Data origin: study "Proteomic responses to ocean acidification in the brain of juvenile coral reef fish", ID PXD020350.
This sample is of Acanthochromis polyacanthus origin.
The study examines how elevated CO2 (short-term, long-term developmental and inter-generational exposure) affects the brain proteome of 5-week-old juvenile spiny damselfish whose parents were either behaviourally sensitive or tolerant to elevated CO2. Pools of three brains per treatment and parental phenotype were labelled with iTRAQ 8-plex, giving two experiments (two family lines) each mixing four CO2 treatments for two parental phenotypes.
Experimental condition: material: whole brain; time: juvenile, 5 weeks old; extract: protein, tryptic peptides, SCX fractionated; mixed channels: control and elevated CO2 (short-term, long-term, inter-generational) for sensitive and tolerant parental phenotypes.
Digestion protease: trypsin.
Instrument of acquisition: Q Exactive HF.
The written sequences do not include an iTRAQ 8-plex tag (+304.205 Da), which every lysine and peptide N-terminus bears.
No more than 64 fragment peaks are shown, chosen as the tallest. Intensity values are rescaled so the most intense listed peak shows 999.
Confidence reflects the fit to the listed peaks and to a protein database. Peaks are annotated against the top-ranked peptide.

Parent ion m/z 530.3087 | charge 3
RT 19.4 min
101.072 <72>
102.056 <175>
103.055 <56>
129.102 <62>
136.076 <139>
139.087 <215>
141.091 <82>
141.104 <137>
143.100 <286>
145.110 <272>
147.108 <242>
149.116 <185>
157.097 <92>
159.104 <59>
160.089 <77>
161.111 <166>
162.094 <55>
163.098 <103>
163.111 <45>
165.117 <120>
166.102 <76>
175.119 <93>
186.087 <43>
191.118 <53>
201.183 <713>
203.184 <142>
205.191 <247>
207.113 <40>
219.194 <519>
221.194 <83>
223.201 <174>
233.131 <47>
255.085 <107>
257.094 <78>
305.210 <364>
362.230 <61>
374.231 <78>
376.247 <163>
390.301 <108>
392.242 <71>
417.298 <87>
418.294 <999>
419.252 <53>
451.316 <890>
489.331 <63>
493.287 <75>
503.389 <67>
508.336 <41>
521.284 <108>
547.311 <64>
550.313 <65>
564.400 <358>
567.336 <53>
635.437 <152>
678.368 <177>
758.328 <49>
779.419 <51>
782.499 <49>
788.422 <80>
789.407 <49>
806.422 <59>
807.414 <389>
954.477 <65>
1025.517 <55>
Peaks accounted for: 451.32 (y1 +K); 564.40 (y2 +L); 635.44 (y3 +A); 782.50 (y4 +F); 392.24 (b1 +S); 493.29 (b2 +T); 550.31 (b3 +G); 678.37 (b4 +Q); 807.41 (b5 +E); 954.48 (b6 +F); 1025.52 (b7 +A); 789.41 (b5-18); 779.42 (a5); 101.07 (Q immonium); 102.06 (E immonium); 305.21 (cleaved tag)
Matches:
  STGQEFALK - 0.99
Modifications: only the fixed ones | Formula: C57[13C]14H117N17[15N]2O21 | Calculated mass: 1587.9082 Da | Explained intensity: 31% | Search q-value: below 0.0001 | Neutral mass: 1587.904 Da | Stretches of unproven order: none